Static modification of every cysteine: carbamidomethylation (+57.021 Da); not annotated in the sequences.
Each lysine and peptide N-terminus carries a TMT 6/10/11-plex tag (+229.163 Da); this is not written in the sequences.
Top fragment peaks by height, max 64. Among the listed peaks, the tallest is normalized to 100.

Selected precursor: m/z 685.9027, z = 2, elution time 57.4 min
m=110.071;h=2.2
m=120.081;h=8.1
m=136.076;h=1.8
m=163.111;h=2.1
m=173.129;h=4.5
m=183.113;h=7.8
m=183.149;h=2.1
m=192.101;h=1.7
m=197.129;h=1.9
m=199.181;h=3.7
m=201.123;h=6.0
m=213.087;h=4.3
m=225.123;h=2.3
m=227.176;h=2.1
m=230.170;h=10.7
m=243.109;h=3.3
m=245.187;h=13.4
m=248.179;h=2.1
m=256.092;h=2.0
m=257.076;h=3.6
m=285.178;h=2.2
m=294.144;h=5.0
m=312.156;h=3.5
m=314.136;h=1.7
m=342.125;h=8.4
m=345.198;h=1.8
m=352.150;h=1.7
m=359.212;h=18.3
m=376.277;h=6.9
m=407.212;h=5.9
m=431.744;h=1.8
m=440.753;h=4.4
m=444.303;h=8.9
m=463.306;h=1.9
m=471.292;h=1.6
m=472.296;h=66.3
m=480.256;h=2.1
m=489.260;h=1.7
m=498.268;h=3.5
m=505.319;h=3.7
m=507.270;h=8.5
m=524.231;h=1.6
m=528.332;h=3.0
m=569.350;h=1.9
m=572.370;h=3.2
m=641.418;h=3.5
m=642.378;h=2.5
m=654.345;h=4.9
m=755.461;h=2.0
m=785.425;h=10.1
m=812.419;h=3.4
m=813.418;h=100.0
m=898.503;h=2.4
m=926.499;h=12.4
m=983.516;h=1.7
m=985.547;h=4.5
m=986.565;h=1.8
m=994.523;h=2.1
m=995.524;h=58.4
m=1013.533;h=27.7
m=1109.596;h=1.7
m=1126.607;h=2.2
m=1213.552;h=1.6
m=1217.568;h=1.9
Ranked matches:
1) EIPDEISILL - 0.99
Chemical formula: C60[13C]4H108N11[15N]O20
Mass error: +0.1 ppm
Bonds covered: 7 of 9
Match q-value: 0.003
Precursor neutral mass: 1369.791 Da
Termini: one end was not made by the enzyme
Order not fixed by the main ion series: D4-E5
Peak annotations: int. IS-CO (173.13) | int. IS-H2O (183.11) | int. IS (201.12) | int. PD (213.09) | y2-H2O (227.18) | intact tag (230.17) | y2 (245.19) | b1 (359.21) | a2 (444.30) | b2 (472.30) | b3 (569.35) | a5 (785.43) | b5 (813.42) | a6 (898.50) | b6 (926.50) | b7-H2O (995.52) | b7 (1013.53) | b8 (1126.61)

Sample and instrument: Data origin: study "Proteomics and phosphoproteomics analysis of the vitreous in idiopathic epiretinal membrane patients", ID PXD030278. In terms of species, the sample is from Homo sapiens. The study characterizes the vitreous proteome and phosphoproteome of patients with idiopathic epiretinal membrane, compared with patients with idiopathic macular hole as controls, to find fibrosis-related biomarkers and therapeutic targets. Samples were TMT-labelled and pooled, with parallel reaction monitoring used for verification. Vitreous lysed with protease and phosphatase inhibitors, acetone-precipitated, trypsin-digested, TMT-labelled, high-pH RP fractionated into 9 fractions, IMAC phosphopeptide enrichment; nanoLC-MS/MS on Orbitrap Exploris 480 with FAIMS, DDA HCD. Experimental condition: material: vitreous humor. The protein sample was treated with trypsin for digestion. Fragment spectra were generated by HCD and measured on Orbitrap Exploris 480.